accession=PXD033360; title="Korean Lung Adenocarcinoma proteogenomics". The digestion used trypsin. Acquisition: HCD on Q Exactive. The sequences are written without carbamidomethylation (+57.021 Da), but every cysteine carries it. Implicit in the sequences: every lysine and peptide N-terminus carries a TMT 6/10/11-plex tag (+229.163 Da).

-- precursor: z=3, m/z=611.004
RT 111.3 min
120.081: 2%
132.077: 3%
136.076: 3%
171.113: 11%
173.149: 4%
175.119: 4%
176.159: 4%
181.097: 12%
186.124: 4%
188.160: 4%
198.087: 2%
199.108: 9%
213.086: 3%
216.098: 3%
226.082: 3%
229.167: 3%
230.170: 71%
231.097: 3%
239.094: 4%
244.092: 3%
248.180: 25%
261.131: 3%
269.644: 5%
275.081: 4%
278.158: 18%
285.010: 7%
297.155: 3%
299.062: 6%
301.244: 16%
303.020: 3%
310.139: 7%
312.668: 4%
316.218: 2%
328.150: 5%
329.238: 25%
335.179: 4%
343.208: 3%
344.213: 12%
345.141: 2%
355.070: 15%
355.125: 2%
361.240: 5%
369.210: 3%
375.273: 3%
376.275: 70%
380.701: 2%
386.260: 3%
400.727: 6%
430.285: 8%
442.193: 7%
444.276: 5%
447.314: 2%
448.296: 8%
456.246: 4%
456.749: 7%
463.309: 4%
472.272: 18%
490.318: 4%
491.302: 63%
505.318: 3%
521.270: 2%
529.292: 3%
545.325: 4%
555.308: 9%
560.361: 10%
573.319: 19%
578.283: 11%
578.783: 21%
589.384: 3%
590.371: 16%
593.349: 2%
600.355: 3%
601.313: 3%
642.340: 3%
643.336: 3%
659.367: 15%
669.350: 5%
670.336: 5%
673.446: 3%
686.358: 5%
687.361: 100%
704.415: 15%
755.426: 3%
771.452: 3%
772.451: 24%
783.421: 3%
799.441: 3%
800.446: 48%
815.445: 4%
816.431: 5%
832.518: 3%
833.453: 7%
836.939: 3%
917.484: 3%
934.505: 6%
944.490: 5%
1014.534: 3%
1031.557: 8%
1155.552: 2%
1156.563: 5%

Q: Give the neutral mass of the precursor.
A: With 1.00728 as the proton mass, (m/z − 1.00728) × 3 = 1829.990 Da.

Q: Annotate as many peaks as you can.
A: 376.275 [y1]; 491.302 [y2]; 590.371 [y3]; 704.415 [y4]; 833.453 [y5]; 934.505 [y6]; 1031.557 [y7]; 344.213 [b1]; 472.272 [b2]; 573.319 [b3]; 687.361 [b4]; 800.446 [b5]; 815.445 [y5-18]; 816.431 [y5-17]; 917.484 [y6-17]; 1014.534 [y7-17]; 555.308 [b3-18]; 669.350 [b4-18]; 670.336 [b4-17]; 783.421 [b5-17]; 316.218 [a1]; 444.276 [a2]; 545.325 [a3]; 659.367 [a4]; 772.451 [a5]; 171.113 [PT-28 internal]; 181.097 [PT-18 internal]; 198.087 [TN-18 internal]; 199.108 [PT internal]; 213.086 [TE-18 internal]; 216.098 [TN internal]; 226.082 [EN-18 internal]; 231.097 [TE internal]; 244.092 [EN internal]; 310.139 [PTE-18 internal]; 328.150 [PTE internal]; 345.141 [TEN internal]; 442.193 [PTEN internal]; 230.170 [tag ion]

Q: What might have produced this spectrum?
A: NQTNLPTENVDK (near certain, 99%)

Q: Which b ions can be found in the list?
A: b1, b2, b3, b4 and b5.